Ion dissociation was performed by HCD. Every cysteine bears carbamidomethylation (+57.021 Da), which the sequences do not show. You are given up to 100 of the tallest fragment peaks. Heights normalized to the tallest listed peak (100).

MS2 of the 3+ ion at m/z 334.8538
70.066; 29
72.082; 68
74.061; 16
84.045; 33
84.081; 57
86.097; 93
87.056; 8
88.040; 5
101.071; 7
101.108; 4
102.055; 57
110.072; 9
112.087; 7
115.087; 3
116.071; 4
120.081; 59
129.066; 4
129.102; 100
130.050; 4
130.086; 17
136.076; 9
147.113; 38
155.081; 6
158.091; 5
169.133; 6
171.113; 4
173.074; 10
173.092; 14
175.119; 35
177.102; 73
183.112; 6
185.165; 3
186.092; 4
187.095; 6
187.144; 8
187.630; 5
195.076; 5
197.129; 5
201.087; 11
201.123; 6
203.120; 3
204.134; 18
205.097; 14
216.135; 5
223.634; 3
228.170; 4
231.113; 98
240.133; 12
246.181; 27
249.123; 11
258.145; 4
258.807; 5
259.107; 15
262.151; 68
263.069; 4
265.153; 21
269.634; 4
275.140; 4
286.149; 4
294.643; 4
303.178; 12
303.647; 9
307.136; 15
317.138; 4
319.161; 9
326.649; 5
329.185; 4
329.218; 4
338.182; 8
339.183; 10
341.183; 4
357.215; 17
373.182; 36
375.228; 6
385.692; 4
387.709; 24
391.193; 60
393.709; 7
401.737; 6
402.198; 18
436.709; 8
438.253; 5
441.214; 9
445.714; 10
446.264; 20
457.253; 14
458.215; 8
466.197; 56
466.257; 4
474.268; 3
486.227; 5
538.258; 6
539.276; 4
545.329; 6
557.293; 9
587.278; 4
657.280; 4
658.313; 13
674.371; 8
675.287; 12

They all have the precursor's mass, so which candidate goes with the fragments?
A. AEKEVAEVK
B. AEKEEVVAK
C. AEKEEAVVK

A fits best. The matched b and y ions number 13 for A, 9 for B and 11 for C.

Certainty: confident, 99%
Peak assignments:
ion	m/z
y1-H2O	129.102
imm V	72.082
imm E	102.055
imm K-NH3	84.081
y1	147.113
imm E-H2O	84.045
y2	246.181
y4	446.264
y3-H2O	357.215
y1-NH3	130.086
y1^2	74.061
a2	173.092
y8-H2O^2	457.253
b2	201.087
b5	557.293
y6	674.371
y7^2	401.737
y3	375.228
y5	545.329
b3	329.185
b5-H2O	539.276
y2-H2O	228.170
y8^2	466.257
imm K	101.108
y4^2	223.634